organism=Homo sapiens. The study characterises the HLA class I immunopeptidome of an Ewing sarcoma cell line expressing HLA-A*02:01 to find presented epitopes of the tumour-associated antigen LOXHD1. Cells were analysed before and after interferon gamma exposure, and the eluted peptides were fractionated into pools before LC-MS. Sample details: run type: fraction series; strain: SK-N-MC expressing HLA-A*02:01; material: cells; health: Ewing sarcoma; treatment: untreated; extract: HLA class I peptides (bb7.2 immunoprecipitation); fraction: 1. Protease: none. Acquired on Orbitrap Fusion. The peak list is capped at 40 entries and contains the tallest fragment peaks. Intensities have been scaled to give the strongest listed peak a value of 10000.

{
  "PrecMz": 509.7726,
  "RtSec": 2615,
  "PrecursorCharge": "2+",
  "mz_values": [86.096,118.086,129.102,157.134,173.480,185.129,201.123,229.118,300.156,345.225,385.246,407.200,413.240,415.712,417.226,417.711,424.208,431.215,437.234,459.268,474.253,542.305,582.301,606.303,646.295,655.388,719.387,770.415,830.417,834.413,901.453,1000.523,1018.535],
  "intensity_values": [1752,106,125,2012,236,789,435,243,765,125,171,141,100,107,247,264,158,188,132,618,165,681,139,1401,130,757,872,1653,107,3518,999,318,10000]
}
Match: ALDIM[+15.9949]NRAV
Chance of being right: 0.99
Next best: nothing close
Modifications: oxidation on M5; Formula: C42H75N13O14S; Theoretical neutral mass: 1017.5277 Da; Share of listed intensity explained: 94%; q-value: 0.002; Source protein: Tuftelin-interacting protein 11 (TFIP11, Q9UBB9); Residues: 707-715; Taxon: Homo sapiens
Fragment matches: 1018.54 (precursor) | 834.41 (y7) | 157.13 (a2) | 86.10 (immonium L/I) | 770.42 (y7-CH4SO) | 606.30 (y5) | 901.45 (b8) | 719.39 (y6) | 185.13 (b2) | 300.16 (b3) | 655.39 (y6-CH4SO) | 542.31 (y5-CH4SO) | 459.27 (y4) | 201.12 (int(LD-CO)) | 417.71 (y7(2+)) | 229.12 (int(LD)) | 385.25 (a4) | 474.25 (y8(2+)) | 407.20 (b7-NH3(2+)) | 345.23 (y3) | 415.71 (b7(2+)) | 830.42 (b7) | 118.09 (y1) | 413.24 (b4)